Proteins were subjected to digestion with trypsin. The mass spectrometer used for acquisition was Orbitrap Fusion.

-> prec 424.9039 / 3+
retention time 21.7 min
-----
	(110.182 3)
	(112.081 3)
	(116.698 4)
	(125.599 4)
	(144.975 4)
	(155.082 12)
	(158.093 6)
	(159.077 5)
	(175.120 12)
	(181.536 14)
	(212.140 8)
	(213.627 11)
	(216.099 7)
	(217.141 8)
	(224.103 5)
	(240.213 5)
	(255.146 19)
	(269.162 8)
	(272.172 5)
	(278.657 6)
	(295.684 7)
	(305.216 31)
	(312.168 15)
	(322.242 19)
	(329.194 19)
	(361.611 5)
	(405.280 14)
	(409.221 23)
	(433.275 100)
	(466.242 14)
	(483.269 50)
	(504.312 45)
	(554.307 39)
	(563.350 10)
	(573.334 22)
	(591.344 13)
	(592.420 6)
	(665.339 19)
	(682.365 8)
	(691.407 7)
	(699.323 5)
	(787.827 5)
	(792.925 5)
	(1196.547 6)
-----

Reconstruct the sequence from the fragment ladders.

Neutral mass 1271.690 Da (precursor m/z 424.9039, 3+).

y series, read from the C-terminus, beginning at water plus a proton (19.018):
y1 175.120: +156.102 = R
y2 272.172: +97.052 = P
y3 329.194: +57.022 = G
y5 483.269: +154.075 = possibly G + P
y6 554.307: +71.038 = A
y7 682.365: +128.058 = Q
From the final y ion to the full peptide (MH+): 590.33 = an unresolved gap

b series, N-terminal residue first, counted from a proton (1.007):
b1 433.275: +432.268 = Q with the terminal +304.21
b2 504.312: +71.037 = A
b3 591.344: +87.032 = S

These singly charged ions give only part of the sequence: [+304.2071]-QASQA[154.075 Da]GPR.

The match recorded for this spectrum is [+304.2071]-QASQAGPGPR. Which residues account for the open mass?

GP weighs 154.074, for the gap of 154.075.
Calculated mass 1271.691 Da; observed 1271.690 Da.

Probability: 0.99
Ions assigned: 155.082 -> internal GP | 158.093 -> y1-NH3 | 159.077 -> internal AS | 175.120 -> y1 | 213.627 -> y4^2 | 216.099 -> internal SQ | 255.146 -> y2-NH3 | 272.172 -> y2 | 305.216 -> cleaved tag | 312.168 -> y3-NH3 | 329.194 -> y3 | 405.280 -> a1 | 409.221 -> y4-NH3 | 433.275 -> b1 | 466.242 -> y5-NH3 | 483.269 -> y5 | 504.312 -> b2 | 554.307 -> y6 | 563.350 -> a3 | 573.334 -> b3-H2O | 591.344 -> b3 | 665.339 -> y7-NH3 | 682.365 -> y7